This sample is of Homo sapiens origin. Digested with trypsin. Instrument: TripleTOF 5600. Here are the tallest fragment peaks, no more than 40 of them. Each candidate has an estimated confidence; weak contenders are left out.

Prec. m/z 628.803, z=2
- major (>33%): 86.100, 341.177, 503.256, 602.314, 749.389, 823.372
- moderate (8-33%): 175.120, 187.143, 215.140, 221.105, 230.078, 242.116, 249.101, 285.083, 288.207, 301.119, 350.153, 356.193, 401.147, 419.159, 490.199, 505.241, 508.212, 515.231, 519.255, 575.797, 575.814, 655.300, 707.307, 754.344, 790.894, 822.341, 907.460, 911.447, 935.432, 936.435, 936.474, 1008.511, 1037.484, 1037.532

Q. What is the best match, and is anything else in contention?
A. [Gln->pyro-Glu]-QHTSAFVPSSGR
How sure: firm

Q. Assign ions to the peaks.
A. y1+ (175.120), y5+ (503.256), y6+ (602.314), y7+ (749.389), y9+ (907.460), y10+ (1008.511), b2+ (249.101), b3+ (350.153), b5+ (508.212), b7+ (754.344), b4-H2O+ (419.159), b5-H2O+ (490.199), a2+ (221.105)

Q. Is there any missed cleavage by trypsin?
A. Missed cleavages: none.

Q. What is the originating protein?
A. Probable E3 ubiquitin-protein ligase HERC4 (HERC4, Q5GLZ8), residues 304 to 315.